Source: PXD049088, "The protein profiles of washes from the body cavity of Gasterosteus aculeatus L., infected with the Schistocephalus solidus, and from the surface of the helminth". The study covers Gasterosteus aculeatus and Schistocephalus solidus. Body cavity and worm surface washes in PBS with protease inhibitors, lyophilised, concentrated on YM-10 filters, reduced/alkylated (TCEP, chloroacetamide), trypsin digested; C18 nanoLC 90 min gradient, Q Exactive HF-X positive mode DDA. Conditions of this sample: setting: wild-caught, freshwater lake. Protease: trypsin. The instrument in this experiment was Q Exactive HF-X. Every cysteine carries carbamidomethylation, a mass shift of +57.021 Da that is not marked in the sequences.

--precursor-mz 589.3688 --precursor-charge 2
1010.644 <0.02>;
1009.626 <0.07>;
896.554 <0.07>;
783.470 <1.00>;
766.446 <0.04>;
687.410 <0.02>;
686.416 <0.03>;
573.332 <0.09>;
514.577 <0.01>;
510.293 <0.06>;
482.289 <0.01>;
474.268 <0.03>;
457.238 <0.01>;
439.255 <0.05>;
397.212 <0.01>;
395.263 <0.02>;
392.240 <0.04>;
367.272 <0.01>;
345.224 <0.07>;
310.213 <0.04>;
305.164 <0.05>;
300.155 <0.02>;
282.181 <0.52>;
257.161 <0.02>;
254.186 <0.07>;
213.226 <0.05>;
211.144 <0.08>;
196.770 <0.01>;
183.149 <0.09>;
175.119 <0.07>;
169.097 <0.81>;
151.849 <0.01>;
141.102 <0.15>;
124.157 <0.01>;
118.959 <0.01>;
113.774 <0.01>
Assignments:
y1 175.119
y3 345.224
y4 474.268
y5 573.332
y6 686.416
y7 783.470
y7(2+) 392.240
y8 896.554
y9 1009.626
b2 169.097
b3 282.181
b4 395.263
y2-NH3 257.161
y4-NH3 457.238
y7-NH3 766.446
a2 141.102
a3 254.186
a4 367.272
internal IP-CO 183.149
internal IP 211.144
internal VEA 300.155
internal PIV 310.213
internal PIVE 439.255
internal PIVEA 510.293
Interpretation: (+26)-AALIPIVEAVR, very likely, 85%
Calculated monoisotopic mass: 1176.7230 Da | Precursor error: +0.0 ppm | Matched intensity: 94% | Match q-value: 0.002 | Measured neutral mass: 1176.723 Da | Order taken from the database: A1-A2, A9-V10